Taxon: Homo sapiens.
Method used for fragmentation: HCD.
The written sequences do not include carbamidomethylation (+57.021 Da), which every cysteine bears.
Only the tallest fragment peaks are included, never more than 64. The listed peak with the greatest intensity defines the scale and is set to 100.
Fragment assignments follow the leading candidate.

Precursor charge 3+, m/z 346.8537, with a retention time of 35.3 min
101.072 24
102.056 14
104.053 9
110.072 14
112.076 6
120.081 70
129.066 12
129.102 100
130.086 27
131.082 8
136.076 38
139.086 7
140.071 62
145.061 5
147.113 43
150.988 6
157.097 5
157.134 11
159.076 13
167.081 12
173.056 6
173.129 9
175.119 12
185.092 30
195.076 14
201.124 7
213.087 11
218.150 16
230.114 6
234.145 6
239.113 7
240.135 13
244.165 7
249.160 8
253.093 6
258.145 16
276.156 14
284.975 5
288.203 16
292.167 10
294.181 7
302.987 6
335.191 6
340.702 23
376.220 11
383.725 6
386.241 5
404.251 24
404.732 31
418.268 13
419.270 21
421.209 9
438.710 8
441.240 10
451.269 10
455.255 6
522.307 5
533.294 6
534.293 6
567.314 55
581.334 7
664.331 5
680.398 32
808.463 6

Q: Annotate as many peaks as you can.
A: 102.056 is a1+ | 129.102 is y1-H2O+ | 130.086 is y1-NH3+ | 136.076 is immonium Y | 147.113 is y1+ | 213.087 is b2-H2O+ | 230.114 is internal-TGA | 258.145 is y2-H2O+ | 276.156 is y2+ | 340.702 is y5++ | 376.220 is y6++ | 386.241 is y3-H2O+ | 404.251 is y3+ | 404.732 is y7++ | 421.209 is internal-YKE | 455.255 is y8++ | 534.293 is internal-LYKE | 567.314 is y4+ | 680.398 is y5+ | 808.463 is y7+

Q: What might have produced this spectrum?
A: ETGALYKEK 0.99

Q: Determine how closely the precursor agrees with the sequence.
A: The calculated value is m/z 346.8537, and the resulting error is -0.1 ppm.

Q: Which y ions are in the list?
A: y1, y2, y3, y4, y5, y6, y7 and y8.

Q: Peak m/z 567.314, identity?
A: Identity of m/z 567.314: y4+ - the last 4 residues (YKEK), charge 1+.